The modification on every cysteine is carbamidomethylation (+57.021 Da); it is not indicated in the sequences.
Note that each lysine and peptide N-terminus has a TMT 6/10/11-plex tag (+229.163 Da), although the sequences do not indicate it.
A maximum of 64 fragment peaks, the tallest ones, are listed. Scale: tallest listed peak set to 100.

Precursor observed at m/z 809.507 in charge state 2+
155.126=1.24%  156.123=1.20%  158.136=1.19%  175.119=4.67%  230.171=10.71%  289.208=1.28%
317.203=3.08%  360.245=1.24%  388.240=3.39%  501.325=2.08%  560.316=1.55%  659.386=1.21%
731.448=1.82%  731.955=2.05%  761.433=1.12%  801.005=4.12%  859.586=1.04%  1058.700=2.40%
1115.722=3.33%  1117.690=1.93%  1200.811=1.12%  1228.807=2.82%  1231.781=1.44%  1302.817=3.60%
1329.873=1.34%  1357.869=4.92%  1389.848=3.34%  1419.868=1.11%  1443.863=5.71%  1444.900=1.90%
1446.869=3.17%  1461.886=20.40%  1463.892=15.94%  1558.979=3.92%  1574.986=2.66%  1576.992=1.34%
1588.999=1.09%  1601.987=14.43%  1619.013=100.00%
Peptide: SAIKTVGLQSR - 90%
Modifications: only the fixed ones
Calculated monoisotopic mass: 1616.9979 Da
Cleavages seen: 8 of 10
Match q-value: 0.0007
Neutral mass: 1616.999 Da
Fragment ions:
155.126=1.24%(n/a)  156.123=1.20%(n/a)  158.136=1.19%(n/a)  175.119=4.67%(y_1)  230.171=10.71%(intact tag)  289.208=1.28%(a_1)
317.203=3.08%(b_1)  360.245=1.24%(a_2)  388.240=3.39%(b_2)  501.325=2.08%(b_3)  560.316=1.55%(y_5)  659.386=1.21%(y_6)
731.448=1.82%(n/a)  731.955=2.05%(n/a)  761.433=1.12%(n/a)  801.005=4.12%(n/a)  859.586=1.04%(n/a)  1058.700=2.40%(b_6)
1115.722=3.33%(b_7)  1117.690=1.93%(y_8)  1200.811=1.12%(a_8)  1228.807=2.82%(b_8)  1231.781=1.44%(n/a)  1302.817=3.60%(n/a)
1329.873=1.34%(n/a)  1357.869=4.92%(n/a)  1389.848=3.34%(n/a)  1419.868=1.11%(n/a)  1443.863=5.71%(n/a)  1444.900=1.90%(n/a)
1446.869=3.17%(n/a)  1461.886=20.40%(n/a)  1463.892=15.94%(n/a)  1558.979=3.92%(n/a)  1574.986=2.66%(n/a)  1576.992=1.34%(n/a)
1588.999=1.09%(n/a)  1601.987=14.43%(n/a)  1619.013=100.00%(n/a)

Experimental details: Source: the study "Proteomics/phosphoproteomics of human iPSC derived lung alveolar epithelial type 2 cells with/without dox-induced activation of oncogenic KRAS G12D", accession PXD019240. The sample was taken from Homo sapiens. The sample: strain: iPSC line with NKX2-1 GFP and SFTPC tdTomato reporters; material: iPSC-derived alveolar epithelial type 2 cells; genotype: doxycycline-inducible KRAS G12D in AAVS1; extract: whole proteome; tmt mix: doxycycline vs vehicle. Protease for the digest: trypsin. Tandem mass spectra were obtained on Q Exactive HF-X. Note that fragments of known charge are reported as if singly charged.